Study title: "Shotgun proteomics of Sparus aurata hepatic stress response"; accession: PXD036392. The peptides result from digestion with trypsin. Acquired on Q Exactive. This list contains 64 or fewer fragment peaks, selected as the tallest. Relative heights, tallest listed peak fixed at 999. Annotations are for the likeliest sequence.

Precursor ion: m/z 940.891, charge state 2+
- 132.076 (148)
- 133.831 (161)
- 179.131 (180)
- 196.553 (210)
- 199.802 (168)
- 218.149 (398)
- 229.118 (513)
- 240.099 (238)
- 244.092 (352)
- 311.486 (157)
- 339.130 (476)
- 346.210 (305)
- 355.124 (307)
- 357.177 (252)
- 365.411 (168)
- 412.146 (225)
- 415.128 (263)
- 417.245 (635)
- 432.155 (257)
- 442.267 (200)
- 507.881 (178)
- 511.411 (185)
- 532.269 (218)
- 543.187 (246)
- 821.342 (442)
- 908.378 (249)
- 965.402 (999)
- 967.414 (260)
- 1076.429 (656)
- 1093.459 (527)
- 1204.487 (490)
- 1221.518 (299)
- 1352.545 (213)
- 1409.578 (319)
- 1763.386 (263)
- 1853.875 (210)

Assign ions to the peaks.
y2	218.149
b2	229.118
int(QD)	244.092
y3	346.210
b3	357.177
y4	417.245
int(QDGM)	432.155
y5	532.269
y7	821.342
y8	908.378
y9	965.402
y10-17	1076.429
y10	1093.459
y11-17	1204.487
y11	1221.518
y12	1352.545
y13	1409.578

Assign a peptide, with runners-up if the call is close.
VEQDGMQQGSC[Carbamidomethyl]EDAQAK (prob. 0.99)

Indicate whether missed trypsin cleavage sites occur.
None present.

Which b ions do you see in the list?
b2 and b3.

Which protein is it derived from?
Fetuin B (LOC115591718, A0A671VS13), residues 106 to 122.

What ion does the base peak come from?
The m/z 965.402 peak is y9, meaning the last 9 residues (GSCEDAQAK), charge 1+.